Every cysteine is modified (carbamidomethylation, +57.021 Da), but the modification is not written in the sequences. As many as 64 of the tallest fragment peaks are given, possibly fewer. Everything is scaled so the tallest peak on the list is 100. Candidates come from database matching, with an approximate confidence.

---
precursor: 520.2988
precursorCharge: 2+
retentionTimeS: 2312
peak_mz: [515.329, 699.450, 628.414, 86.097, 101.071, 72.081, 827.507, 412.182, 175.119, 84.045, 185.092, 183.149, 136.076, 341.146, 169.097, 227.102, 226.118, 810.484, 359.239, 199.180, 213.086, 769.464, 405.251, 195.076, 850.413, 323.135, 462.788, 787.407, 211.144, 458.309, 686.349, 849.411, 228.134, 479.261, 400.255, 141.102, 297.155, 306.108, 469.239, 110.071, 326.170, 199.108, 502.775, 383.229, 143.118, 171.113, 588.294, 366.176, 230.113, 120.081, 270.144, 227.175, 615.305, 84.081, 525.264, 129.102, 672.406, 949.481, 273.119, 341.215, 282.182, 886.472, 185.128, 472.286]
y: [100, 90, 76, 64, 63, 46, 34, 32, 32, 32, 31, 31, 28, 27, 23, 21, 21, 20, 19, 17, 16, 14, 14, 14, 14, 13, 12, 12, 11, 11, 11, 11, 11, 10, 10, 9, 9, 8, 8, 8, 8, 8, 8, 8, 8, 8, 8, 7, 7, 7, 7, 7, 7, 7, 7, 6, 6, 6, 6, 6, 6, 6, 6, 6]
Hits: {"DPQALGVALR": "99%"}
Modifications: none
Chemical formula: C45H78N14O14
Bond coverage: 8 of 9
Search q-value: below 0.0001
Protein match: Monooxygenase (RAM_07135, A0A9R0NSQ1)
Organism: Amycolatopsis mediterranei
Residues whose order the peaks leave open: A8-L9
Annotated peaks: 72.081 immonium V, 84.045 immonium Q-NH3, 86.097 immonium L/I, 101.071 immonium Q, 143.118 internal LG-CO, 171.113 internal LG, 175.119 y1, 185.092 a2, 185.128 internal AL, 195.076 b2-H2O, 213.086 b2, 226.118 internal PQ, 228.134 internal GVA, 297.155 internal PQA, 323.135 b3-H2O, 341.146 b3, 341.215 internal ALGV, 359.239 y3, 412.182 b4, 458.309 y4, 462.788 y9²⁺, 515.329 y5, 525.264 b5, 628.414 y6, 699.450 y7, 810.484 y8-NH3, 827.507 y8

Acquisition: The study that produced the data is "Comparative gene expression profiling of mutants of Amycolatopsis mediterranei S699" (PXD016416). Taxon: Amycolatopsis mediterranei S699. Experimental condition: material: cells. The digesting enzyme was trypsin. Instrument: Q Exactive.